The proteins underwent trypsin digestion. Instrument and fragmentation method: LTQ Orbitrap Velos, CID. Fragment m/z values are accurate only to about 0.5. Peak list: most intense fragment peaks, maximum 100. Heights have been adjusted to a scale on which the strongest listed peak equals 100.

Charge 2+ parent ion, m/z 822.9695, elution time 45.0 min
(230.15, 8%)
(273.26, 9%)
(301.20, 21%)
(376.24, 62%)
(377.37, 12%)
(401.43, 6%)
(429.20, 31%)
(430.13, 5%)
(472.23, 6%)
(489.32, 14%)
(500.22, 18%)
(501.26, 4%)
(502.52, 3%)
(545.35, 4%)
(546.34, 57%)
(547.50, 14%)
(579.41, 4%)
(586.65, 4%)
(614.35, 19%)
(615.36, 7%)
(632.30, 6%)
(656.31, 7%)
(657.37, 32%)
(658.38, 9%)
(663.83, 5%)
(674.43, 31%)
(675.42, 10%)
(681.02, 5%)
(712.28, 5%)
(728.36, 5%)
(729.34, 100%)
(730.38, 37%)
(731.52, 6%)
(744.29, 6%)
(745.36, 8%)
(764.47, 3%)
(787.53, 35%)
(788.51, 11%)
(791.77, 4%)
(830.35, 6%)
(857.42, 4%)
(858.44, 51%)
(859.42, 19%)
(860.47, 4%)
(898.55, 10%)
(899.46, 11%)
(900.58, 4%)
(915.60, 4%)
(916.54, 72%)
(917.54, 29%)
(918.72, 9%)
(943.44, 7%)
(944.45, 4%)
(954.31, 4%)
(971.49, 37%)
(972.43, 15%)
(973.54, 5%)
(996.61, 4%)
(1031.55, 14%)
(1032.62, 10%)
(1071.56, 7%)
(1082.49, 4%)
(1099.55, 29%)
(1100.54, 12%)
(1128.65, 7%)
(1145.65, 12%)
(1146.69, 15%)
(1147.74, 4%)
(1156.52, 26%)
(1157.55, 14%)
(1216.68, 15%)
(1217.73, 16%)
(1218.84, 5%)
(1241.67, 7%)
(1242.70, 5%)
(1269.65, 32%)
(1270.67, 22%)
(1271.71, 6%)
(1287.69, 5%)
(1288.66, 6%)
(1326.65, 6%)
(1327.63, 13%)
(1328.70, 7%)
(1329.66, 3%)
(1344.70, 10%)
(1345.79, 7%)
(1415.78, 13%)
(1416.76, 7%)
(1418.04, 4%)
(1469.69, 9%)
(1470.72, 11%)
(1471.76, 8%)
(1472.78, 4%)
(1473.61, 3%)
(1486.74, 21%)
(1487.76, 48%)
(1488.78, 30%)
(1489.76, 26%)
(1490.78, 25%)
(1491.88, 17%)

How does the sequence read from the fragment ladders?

For precursor m/z 822.9695 and charge 2+: neutral mass 1643.924 Da.

The y series is read from the C-terminus and starts from water plus a proton (19.018):
y1 376.24: +357.22 = K(+229.16)
y2 489.32: +113.08 = L/I
y3 546.34: +57.02 = G
y4 674.43: +128.09 = Q
y5 787.53: +113.10 = L/I
y6 916.54: +129.01 = E
y7 1031.55: +115.01 = D
y8 1145.65: +114.10 = N
y9 1216.68: +71.03 = A
y10 1344.70: +128.02 = Q
Between the last y ion and the whole peptide (MH+): 300.23 = A with the terminal +229.16

b ladder (N-terminus first), start = proton (1.007):
b1 301.20: +300.19 = A with the terminal +229.16
b2 429.20: +128.00 = Q
b3 500.22: +71.02 = A
b4 614.35: +114.13 = N
b5 729.34: +114.99 = D
b6 858.44: +129.10 = E
b7 971.49: +113.05 = L/I
b8 1099.55: +128.06 = Q
b9 1156.52: +56.97 = G
b10 1269.65: +113.13 = L/I
Remainder from the last b ion to MH+ minus water: 357.27 = K(+229.16)

The matched peptide reads (+229.16)-AQANDEIQGIK(+229.16) and has a calculated mass of 1643.925 Da. Note that the steps do not separate L from I.

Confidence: 99%
Peaks accounted for:
- 273.26: a(1)
- 301.20: b(1)
- 376.24: y(1)
- 377.37: y(1) isotope
- 429.20: b(2)
- 430.13: b(2) isotope
- 489.32: y(2)
- 500.22: b(3)
- 501.26: b(3) isotope
- 546.34: y(3)
- 547.50: y(3) isotope
- 614.35: b(4)
- 615.36: b(4) isotope
- 657.37: y(4)-NH3
- 658.38: y(4)-NH3 isotope
- 674.43: y(4)
- 675.42: y(4) isotope
- 712.28: b(5)-NH3
- 729.34: b(5)
- 730.38: b(5) isotope
- 787.53: y(5)
- 788.51: y(5) isotope
- 858.44: b(6)
- 859.42: b(6) isotope
- 898.55: y(6)-H2O
- 899.46: y(6)-NH3
- 900.58: y(6)-NH3 isotope
- 916.54: y(6)
- 917.54: y(6) isotope
- 971.49: b(7)
- 972.43: b(7) isotope
- 1031.55: y(7)
- 1032.62: y(7) isotope
- 1071.56: a(8)
- 1082.49: b(8)-NH3
- 1099.55: b(8)
- 1100.54: b(8) isotope
- 1145.65: y(8)
- 1156.52: b(9)
- 1157.55: b(9) isotope
- 1216.68: y(9)
- 1241.67: a(10)
- 1269.65: b(10)
- 1270.67: b(10) isotope
- 1326.65: y(10)-H2O
- 1327.63: y(10)-NH3
- 1328.70: y(10)-NH3 isotope
- 1344.70: y(10)
- 1345.79: y(10) isotope